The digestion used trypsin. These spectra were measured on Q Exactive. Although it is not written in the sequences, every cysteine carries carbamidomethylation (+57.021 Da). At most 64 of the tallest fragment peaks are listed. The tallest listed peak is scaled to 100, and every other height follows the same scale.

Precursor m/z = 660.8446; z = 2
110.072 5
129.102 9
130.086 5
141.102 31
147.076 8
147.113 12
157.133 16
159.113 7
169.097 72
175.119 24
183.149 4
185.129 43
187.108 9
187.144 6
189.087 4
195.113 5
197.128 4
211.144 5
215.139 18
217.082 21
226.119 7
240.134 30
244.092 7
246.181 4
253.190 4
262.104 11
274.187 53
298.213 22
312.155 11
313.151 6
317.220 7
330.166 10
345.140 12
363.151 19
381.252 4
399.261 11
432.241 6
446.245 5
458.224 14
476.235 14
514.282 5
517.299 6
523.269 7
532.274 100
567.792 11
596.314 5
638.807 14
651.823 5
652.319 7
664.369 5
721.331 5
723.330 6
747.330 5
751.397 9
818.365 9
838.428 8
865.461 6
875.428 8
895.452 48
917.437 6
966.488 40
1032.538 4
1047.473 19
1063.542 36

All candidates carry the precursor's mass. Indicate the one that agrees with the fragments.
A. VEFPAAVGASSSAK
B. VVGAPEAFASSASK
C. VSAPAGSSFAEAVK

C, which is VSAPAGSSFAEAVK. Tally of matched b and y ions: 1 for A, 1 for B and 14 for C.

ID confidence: 99%
Peak annotations: 532.274 y11 2+, 169.097 b2-H2O, 895.452 y9, 966.488 y10, 1063.542 y11, 240.134 b3-H2O, 147.113 y1, 567.792 y12 2+, 187.108 b2, 751.397 y7, 129.102 y1-H2O, 875.428 b10, 838.428 y8, 523.269 y11-H2O 2+, 317.220 y3, 226.119 internal-PAG, 159.113 a2, 313.151 internal-PAGS, 517.299 y5, 664.369 y6, 130.086 y1-NH3, 246.181 y2